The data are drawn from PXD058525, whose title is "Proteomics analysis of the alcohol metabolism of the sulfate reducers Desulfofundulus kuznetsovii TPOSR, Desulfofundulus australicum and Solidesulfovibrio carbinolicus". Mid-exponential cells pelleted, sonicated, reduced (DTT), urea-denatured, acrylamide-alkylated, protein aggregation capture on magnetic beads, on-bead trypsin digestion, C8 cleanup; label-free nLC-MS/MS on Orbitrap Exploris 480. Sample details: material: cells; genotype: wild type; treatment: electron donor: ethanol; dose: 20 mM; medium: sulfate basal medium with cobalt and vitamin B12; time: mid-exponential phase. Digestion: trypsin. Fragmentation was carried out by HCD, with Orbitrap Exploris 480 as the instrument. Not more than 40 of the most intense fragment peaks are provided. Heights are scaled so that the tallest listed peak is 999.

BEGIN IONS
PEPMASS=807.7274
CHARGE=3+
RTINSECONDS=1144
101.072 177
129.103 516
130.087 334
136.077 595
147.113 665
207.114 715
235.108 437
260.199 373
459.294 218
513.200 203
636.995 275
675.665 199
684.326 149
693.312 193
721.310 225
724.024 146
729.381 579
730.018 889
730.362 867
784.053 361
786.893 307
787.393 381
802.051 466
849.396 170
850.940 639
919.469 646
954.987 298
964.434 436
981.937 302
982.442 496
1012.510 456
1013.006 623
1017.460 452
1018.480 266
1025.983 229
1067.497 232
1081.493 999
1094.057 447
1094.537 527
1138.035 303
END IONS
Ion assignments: 101.07 (imm(Q)), 129.10 (y1-H2O), 130.09 (y1-NH3), 136.08 (imm(Y)), 147.11 (y1), 207.11 (a2), 235.11 (b2), 260.20 (y2), 459.29 (y4), 513.20 (b4), 729.38 (y12²⁺), 786.89 (y13²⁺), 787.39 (y13²⁺+i), 802.05 (precursor-NH3³⁺), 849.40 (b7), 850.94 (y14²⁺), 919.47 (y15²⁺), 954.99 (y16²⁺), 981.94 (b16²⁺), 982.44 (b16²⁺+i), 1012.51 (y17²⁺), 1013.01 (y17²⁺+i), 1017.46 (b17²⁺), 1081.49 (b18²⁺), 1138.04 (b19²⁺)
Peptide call: AYYDAHKDNMPREEIEAQIK, probability 99%
Chemical formula: C105H161N29O35S
Explained intensity: 68%
Bonds covered: 11 of 19
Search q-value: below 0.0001
Protein: Chemotaxis protein (C3Y92_18245, A0A4P6HP75)
Residues: 104-123
Neutral mass: 2420.160 Da